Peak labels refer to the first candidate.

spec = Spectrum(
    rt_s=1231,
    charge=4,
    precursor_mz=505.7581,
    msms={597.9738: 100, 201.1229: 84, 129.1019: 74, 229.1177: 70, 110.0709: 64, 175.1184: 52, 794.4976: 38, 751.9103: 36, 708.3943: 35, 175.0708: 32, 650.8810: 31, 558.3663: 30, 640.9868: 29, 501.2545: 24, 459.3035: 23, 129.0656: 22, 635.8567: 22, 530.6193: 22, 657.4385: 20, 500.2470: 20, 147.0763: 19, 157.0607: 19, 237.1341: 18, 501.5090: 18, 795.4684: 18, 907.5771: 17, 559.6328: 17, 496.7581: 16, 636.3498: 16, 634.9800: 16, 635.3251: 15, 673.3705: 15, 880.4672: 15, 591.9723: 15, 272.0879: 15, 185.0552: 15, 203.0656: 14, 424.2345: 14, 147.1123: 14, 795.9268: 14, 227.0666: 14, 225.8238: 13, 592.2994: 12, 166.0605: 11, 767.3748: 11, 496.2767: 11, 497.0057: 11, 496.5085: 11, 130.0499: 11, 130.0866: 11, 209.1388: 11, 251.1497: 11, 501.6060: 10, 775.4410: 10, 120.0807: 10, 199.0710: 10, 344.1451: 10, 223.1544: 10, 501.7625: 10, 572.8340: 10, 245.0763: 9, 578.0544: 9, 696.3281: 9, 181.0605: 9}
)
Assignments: 110.07 = imm(H) | 147.08 = internal SS-CO | 157.06 = internal SS-H2O | 175.07 = internal SS | 175.12 = y1 | 185.06 = internal DS-H2O | 201.12 = a2 | 203.07 = internal DS | 209.14 = internal HV-CO | 223.15 = internal HI-CO | 227.07 = internal ED-H2O | 229.12 = b2 | 237.13 = internal HV | 245.08 = internal ED | 251.15 = internal HI | 344.15 = b3 | 459.30 = y4 | 501.25 = parent-H2O++++ | 501.51 = parent-H2O++++ iso1 | 501.61 = y14+++ | 501.76 = parent-H2O++++ iso2 | 530.62 = y15+++ | 558.37 = y5 | 559.63 = y16+++ | 597.97 = y17+++ | 640.99 = y18+++ | 650.88 = y12++ | 657.44 = y6 | 708.39 = y13++ | 751.91 = y14++ | 794.50 = y7 | 907.58 = y8
Top hit: VEDSSSN[+0.9840]GQAHIHVVGVKR
Estimated probability: 98%
Elemental formula: C84H138N28O30
Monoisotopic mass: 2019.0134 Da
Mass error: -5.0 ppm
Matched intensity: 65%
Bond coverage: 13 of 18
Source protein: AT-rich interactive domain-containing protein 2 (ARID2, Q68CP9)
Location: 583-601
Species: Homo sapiens
Residues whose order the peaks leave open: G8-H11, G16-K18

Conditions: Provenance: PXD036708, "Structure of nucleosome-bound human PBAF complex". The analysed material came from Homo sapiens. Experimental condition: strain: Expi293F; material: purified recombinant PBAF complex bound to acetylated nucleosome; treatment: DSS cross-linking with ADP-BeF3. The protein sample was treated with trypsin for digestion. Setup: Q Exactive, HCD.